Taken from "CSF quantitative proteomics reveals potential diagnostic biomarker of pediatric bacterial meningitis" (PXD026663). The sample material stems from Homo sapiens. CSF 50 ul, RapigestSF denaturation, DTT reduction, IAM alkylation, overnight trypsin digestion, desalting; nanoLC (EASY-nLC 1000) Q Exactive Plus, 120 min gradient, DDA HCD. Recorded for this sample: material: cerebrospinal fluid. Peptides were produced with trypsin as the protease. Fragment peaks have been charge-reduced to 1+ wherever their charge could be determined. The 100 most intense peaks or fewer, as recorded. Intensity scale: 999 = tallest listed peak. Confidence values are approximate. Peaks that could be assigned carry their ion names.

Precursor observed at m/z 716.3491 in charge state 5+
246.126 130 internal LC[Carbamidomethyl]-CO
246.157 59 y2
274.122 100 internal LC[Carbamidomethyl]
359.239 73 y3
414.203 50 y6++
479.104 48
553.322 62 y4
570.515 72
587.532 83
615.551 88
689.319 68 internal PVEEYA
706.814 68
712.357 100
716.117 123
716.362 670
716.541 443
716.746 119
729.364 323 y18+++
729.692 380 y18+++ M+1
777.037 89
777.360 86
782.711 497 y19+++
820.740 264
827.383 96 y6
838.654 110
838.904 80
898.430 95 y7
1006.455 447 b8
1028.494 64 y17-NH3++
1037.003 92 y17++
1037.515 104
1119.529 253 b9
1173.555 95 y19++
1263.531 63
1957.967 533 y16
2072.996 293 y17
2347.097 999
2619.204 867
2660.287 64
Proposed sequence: NLNEKDYELLC[Carbamidomethyl]LDGTRKPVEEYANC[Carbamidomethyl]H[Carbamidomethyl]LAR
Confidence: 0.40